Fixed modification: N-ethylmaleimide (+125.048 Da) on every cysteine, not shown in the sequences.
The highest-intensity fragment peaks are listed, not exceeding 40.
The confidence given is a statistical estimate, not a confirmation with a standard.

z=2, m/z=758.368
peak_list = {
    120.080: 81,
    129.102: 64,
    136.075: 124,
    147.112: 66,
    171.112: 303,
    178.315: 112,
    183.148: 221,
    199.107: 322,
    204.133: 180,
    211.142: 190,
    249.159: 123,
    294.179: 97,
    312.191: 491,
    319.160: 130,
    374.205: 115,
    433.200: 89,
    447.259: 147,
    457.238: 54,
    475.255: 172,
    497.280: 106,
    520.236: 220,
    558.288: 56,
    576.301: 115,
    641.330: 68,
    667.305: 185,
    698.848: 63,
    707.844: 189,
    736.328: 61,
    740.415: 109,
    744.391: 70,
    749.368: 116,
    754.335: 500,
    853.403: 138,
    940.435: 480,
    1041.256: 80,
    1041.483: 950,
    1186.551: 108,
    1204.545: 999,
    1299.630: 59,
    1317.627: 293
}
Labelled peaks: y1 at 147.112; y2 at 204.133; y3 at 319.160; y4 at 433.200; y5 at 520.236; y6 at 667.305; y7 at 754.335; y8 at 853.403; y9 at 940.435; y10 at 1041.483; y11 at 1204.545; y12 at 1317.627; y13++ at 707.844; b2 at 199.107; b3 at 312.191; b4 at 475.255; b5 at 576.301; y1-H2O at 129.102; y7-H2O at 736.328; b3-H2O at 294.179; b5-H2O at 558.288; b7-H2O at 744.391; a2 at 171.112; a4 at 447.259; parent-H2O++ at 749.368; PI-CO internal at 183.148; PI internal at 211.142; PIY internal at 374.205; Imm-F at 120.080; Imm-Y at 136.075
Top candidate: TPIYTSVSFSNDGK [0.99]
Modified residues: none | Molecular formula: C67H102N16O24 | Matched intensity: 89% | Backbone bonds with an ion: 13 of 13 | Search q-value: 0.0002 | Observed mass: 1514.721 Da | Order not shown by the fragments: none

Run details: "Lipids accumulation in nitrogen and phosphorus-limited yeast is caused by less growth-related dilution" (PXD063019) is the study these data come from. The study covers Yarrowia lipolytica and Rhodotorula toruloides. The proteins had been digested by trypsin. Ions fragmented via HCD.